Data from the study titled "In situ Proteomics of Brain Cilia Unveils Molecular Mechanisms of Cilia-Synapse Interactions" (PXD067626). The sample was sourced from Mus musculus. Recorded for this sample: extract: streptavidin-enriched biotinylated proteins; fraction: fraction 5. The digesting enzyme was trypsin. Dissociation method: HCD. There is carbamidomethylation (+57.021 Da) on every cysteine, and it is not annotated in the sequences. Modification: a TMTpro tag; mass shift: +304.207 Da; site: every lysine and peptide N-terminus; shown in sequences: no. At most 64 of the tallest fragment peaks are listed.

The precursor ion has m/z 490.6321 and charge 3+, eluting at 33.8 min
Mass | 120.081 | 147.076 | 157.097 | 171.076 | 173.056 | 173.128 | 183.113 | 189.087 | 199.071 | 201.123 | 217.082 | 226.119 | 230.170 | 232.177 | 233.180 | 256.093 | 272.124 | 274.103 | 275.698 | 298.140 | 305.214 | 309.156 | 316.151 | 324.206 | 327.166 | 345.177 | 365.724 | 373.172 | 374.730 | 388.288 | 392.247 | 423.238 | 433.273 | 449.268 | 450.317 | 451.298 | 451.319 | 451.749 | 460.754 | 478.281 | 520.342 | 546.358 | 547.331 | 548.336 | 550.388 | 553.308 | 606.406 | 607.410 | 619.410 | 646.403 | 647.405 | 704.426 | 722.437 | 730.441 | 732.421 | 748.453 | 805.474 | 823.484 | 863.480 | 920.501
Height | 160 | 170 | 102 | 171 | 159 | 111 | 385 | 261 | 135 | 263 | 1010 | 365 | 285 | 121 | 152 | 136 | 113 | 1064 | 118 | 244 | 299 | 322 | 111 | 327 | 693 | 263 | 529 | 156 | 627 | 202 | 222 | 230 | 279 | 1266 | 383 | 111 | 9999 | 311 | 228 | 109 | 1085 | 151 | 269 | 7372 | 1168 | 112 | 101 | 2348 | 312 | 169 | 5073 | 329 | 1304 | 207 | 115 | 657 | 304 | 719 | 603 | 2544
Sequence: SGVVTDGVK - high, 99%
Elemental formula: C52[13C]14H114N12[15N]4O20
Intensity explained: 85%
Measured neutral mass: 1468.874 Da
Identified fragments: y1 +K 451.319, y2 +V 550.388, y2 2+ 275.698, y3 +G 607.410, y4 +D 722.437, y5 +T 823.484, b1 +S 392.247, b2 +G 449.268, b3 +V 548.336, b4 +V 647.405, b5 +T 748.453, b6 +D 863.480, b7 +G 920.501, y4-H2O 704.426, y5-H2O 805.474, b5-H2O 730.441, a3 520.342, a4 619.410, internal GV 157.097, internal DG 173.056, internal VT-CO 173.128, internal VT-H2O 183.113, internal TD-CO 189.087, internal TD-H2O 199.071, internal VT 201.123, internal TD 217.082, internal TDG-H2O 256.093, internal DGV 272.124, internal TDG 274.103, internal VTD-H2O 298.140, internal VTD 316.151, internal VTDG 373.172, intact tag 305.214